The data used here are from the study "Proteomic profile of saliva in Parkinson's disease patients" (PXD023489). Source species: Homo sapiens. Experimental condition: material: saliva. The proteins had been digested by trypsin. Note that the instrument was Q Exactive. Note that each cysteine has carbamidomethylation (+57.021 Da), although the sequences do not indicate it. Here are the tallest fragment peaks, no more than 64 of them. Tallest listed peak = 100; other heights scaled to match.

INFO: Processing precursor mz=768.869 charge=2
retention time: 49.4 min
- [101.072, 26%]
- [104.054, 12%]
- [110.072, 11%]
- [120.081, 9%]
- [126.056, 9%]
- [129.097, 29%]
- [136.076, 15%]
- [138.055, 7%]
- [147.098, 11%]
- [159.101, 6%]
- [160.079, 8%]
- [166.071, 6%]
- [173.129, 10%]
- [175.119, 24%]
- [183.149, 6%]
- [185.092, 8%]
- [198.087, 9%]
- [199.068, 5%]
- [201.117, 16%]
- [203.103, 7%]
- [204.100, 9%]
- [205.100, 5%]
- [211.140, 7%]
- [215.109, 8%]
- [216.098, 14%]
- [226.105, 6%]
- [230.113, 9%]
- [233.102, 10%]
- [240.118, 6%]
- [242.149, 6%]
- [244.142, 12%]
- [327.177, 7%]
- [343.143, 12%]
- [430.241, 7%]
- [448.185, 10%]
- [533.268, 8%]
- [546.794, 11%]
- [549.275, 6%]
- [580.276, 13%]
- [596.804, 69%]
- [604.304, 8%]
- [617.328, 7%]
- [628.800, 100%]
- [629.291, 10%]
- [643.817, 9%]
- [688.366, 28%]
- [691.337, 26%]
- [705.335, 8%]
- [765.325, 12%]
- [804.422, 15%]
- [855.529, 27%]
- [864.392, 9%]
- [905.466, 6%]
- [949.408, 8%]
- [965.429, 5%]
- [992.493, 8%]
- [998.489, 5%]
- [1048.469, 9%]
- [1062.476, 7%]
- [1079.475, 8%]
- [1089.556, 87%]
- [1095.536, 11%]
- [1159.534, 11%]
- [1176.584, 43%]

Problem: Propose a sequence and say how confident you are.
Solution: MTQSPSTLSASVGDR, very high

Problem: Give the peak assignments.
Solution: imm. Q at 101.072 | imm. M at 104.054 | y1 at 175.119 | a2 at 205.100 | b3-18 at 343.143 | b4 at 448.185 | y5 at 533.268 | y12-17^2 at 580.276 | y6 at 604.304 | y13-18^2 at 643.817 | y7 at 691.337 | y8 at 804.422 | y9 at 905.466 | y10 at 992.493 | y11 at 1089.556 | y12 at 1176.584

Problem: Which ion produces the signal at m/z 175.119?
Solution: The ion observed at m/z 175.119 is y1. It represents the last residue (R), charge 1+.

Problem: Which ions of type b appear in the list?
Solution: b4.